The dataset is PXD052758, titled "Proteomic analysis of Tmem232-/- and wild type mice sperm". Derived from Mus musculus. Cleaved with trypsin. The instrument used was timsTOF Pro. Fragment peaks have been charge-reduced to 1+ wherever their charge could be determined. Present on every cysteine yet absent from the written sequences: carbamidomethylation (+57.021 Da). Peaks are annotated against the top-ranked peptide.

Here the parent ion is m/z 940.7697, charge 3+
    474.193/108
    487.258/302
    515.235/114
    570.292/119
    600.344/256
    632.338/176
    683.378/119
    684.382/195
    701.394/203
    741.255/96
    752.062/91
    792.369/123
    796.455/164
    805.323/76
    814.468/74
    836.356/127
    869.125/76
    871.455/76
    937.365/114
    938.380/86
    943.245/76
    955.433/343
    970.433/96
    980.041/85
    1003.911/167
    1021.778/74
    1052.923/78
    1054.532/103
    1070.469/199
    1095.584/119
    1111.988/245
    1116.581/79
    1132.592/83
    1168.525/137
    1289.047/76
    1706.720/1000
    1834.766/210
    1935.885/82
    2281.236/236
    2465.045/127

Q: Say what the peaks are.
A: 487.258 = b4, 600.344 = b5, 632.338 = y5, 683.378 = b6-H2O, 701.394 = b6, 792.369 = y6, 796.455 = b7-H2O, 805.323 = y12++, 814.468 = b7, 955.433 = y7, 1003.911 = y16++, 1070.469 = y8, 1289.047 = y21-NH3++, 1706.720 = y13, 1834.766 = y14, 2465.045 = y20

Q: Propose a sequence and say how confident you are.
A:
1. IIEMITIGDQPFNDYDYCNTELR | 0.99

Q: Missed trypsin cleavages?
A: No site was missed.

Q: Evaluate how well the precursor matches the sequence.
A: The m/z should be 940.7667 in theory, so the error is +3.2 ppm.

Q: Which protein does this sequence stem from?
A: Inactive ribonuclease-like protein 9 (Rnase9, P60154), residues 61 to 83.